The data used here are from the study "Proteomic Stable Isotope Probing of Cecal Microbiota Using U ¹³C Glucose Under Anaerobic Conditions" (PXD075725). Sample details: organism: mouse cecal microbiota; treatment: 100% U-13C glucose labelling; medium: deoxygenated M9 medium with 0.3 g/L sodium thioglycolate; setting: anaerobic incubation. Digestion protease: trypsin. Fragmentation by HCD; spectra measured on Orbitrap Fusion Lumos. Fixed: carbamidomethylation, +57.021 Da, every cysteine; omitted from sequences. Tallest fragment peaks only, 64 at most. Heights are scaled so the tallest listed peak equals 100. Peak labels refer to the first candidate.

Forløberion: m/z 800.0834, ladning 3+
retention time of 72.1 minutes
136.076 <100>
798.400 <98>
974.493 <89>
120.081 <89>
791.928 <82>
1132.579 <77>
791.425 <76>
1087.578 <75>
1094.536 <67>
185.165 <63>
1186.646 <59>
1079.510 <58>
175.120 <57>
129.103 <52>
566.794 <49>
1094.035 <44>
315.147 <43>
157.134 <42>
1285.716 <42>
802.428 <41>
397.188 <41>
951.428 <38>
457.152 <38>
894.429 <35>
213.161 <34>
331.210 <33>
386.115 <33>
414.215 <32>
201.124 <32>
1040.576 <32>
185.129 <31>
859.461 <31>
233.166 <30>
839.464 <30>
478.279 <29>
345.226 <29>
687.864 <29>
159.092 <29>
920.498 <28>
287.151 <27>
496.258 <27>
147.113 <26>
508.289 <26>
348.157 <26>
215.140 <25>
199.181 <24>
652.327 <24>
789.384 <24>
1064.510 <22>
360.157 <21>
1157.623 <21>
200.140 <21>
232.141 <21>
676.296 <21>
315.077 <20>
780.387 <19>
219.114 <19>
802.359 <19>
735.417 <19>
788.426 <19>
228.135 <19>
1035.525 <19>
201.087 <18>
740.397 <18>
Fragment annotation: 175.120 -> y1 +R, 345.226 -> y3 +GL, 508.289 -> y4 +Y, 735.417 -> y6 +NL, 920.498 -> y8 +NA, 1035.525 -> y9 +D, 1132.579 -> y10 +P, 566.794 -> y10++, 185.129 -> b2 +AL, 740.397 -> b7, 839.464 -> b8 +V, 652.327 -> b6-NH3, 157.134 -> a2, 136.076 -> imm(Y)
First choice: ALEQLNAVIAENPDNANLYGLR
Estimated probability: 0.90
Could also be: -
Modified residues: none
Elemental formula: C104H168N30O35
Error: -0.2 ppm
Explained intensity: 22%
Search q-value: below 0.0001
Residues whose order the peaks leave open: A1-L2, E3-A7, I9-N12, N15-A16, N17-L18, G20-L21
Further peaks fit a co-eluting peptide: QWVVIDATDQVLGR, charge 2, m/z 800.43; its peaks: 232.141 -> y2, 315.147 -> b2, 414.215 -> b3, 788.426 -> y7, 859.461 -> y8, 974.493 -> y9, 1087.578 -> y10, 1186.646 -> y11, 1285.716 -> y12